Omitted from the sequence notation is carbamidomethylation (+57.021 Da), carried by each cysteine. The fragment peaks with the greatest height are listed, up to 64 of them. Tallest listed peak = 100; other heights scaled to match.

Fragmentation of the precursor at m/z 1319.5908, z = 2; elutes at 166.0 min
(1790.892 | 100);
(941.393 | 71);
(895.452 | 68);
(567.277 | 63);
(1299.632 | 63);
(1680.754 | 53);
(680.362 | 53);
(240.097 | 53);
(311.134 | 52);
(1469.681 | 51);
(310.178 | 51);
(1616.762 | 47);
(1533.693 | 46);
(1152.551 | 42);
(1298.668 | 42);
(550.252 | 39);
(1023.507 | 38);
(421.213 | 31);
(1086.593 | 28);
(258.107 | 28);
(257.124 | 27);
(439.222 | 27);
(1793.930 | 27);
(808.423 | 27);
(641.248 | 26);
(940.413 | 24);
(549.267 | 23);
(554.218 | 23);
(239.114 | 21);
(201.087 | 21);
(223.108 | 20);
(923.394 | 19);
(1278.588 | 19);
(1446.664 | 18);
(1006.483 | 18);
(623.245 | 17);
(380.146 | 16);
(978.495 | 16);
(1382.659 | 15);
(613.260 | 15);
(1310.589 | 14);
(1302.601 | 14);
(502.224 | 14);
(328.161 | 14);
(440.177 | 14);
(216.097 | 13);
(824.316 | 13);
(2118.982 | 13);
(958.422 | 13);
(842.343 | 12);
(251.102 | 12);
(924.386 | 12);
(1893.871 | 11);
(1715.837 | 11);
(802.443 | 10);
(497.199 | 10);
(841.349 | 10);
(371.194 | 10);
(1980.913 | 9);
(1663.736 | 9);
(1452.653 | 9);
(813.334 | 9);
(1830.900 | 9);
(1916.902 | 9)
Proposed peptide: QQAEGGSSNVFSM(+15.99)FEQSQIQEYK
How sure: near certain
Mods: oxidation on M13; Molecular formula: C112H168N30O42S; Calculated monoisotopic mass: 2637.1653 Da; Error: +0.7 ppm; Share of listed intensity explained: 72%; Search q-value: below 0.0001; Species: Danio rerio; Order taken from the database: E4-S7, N9-V10, Y22-K23
Annotation:
201.087: int AE
216.097: int QS
239.114: b2-H2O
240.097: b2-NH3
257.124: b2
258.107: int EQ
310.178: y2
311.134: b3-NH3
328.161: b3
371.194: int IQE
421.213: y3-H2O
439.222: y3
440.177: b4-NH3
497.199: b5-NH3
549.267: y4-H2O
550.252: y4-NH3
554.218: b6-NH3
567.277: y4
641.248: b7-NH3
680.362: y5
808.423: y6
841.349: b9-H2O
842.343: b9-NH3
895.452: y7
940.413: b10-H2O
941.393: b10-NH3
958.422: b10
1006.483: y8-NH3
1023.507: y8
1152.551: y9
1299.632: y10
1310.589: precursor-H2O(2+)
1382.659: y11-CH4SO
1446.664: y11
1533.693: y12
1616.762: y13-CH4SO
1663.736: y13-NH3
1680.754: y13
1715.837: y14-CH4SO
1893.871: y15
1916.902: y16-CH4SO
1980.913: y16

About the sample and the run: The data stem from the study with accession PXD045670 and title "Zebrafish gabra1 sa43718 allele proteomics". Sample: Danio rerio. The protein sample was treated with trypsin for digestion. Mass spectrometer: Q Exactive.